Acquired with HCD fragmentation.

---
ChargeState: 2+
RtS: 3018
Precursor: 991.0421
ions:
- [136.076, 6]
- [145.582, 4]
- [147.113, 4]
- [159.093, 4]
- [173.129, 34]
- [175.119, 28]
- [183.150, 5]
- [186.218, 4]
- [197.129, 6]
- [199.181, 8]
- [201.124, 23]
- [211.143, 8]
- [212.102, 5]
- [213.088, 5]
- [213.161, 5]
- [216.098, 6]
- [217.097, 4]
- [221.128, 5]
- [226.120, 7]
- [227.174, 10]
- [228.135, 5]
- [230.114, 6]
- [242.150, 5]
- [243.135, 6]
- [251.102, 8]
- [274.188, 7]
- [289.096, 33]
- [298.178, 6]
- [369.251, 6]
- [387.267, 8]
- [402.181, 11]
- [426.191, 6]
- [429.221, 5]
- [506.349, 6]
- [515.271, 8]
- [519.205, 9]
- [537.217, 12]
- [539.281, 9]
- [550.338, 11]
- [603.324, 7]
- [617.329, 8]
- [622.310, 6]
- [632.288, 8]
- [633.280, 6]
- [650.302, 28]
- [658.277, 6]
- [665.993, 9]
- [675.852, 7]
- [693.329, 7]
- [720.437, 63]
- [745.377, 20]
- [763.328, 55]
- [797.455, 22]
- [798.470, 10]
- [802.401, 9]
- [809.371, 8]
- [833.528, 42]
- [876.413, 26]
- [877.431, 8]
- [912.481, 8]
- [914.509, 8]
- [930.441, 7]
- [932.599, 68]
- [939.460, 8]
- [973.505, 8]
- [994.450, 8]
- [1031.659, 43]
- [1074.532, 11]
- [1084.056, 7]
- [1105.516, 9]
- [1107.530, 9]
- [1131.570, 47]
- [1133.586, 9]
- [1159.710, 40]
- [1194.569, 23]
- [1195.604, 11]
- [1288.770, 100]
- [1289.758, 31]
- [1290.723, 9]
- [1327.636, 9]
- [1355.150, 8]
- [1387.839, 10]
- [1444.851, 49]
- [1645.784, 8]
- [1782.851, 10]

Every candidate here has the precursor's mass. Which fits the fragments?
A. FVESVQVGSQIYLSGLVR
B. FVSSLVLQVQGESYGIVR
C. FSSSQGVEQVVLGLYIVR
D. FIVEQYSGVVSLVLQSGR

Answer: C

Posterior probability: 0.99
Labelled peaks:
1288.770 y11
932.599 y8
720.437 y6
1444.851 y13
1031.659 y9
833.528 y7
1159.710 y10
175.119 y1
550.338 y4
1387.839 y12
387.267 y3
693.329 b7
274.188 y2
369.251 internal VVLG
136.076 imm Y
217.097 b2-18